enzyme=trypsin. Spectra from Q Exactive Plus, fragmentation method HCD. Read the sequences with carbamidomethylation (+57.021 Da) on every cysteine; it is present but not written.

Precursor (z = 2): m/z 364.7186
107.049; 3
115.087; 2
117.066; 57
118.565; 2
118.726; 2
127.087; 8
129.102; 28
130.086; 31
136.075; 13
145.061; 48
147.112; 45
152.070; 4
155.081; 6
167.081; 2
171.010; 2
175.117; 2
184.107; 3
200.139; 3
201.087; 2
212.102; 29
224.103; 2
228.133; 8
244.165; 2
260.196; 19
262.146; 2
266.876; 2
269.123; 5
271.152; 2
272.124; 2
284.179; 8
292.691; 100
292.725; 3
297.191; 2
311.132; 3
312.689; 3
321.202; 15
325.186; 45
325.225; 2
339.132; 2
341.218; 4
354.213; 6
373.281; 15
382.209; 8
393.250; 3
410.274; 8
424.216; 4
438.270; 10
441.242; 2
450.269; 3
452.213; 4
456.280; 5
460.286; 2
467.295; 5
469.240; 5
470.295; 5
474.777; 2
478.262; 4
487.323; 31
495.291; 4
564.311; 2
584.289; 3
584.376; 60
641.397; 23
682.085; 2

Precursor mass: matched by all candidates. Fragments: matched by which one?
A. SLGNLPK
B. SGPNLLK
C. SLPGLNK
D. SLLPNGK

Candidate B: SGPNLLK. Matches (b and y ions) = 4 for A, 11 for B, 3 for C and 3 for D.

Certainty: confident, 99%
Annotation: 292.691 y5²⁺; 584.376 y5; 117.066 a2; 145.061 b2; 147.112 y1; 325.186 internal-PNL; 130.086 y1-NH3; 487.323 y4; 212.102 internal-PN; 129.102 y1-H2O; 641.397 y6; 260.196 y2; 321.202 y6²⁺; 373.281 y3; 438.270 internal-PNLL; 127.087 internal-GP-CO; 284.179 y5-NH3²⁺; 228.133 internal-NL; 382.209 internal-GPNL; 155.081 internal-GP; 470.295 y4-NH3; 469.240 b5; 269.123 internal-GPN; 341.218 internal-NLL; 452.213 b5-NH3; 200.139 internal-NL-CO; 312.689 y6-NH3²⁺; 184.107 internal-PN-CO; 441.242 a5; 339.132 b4-NH3; 224.103 b3-H2O; 564.311 b6-H2O; 244.165 y4²⁺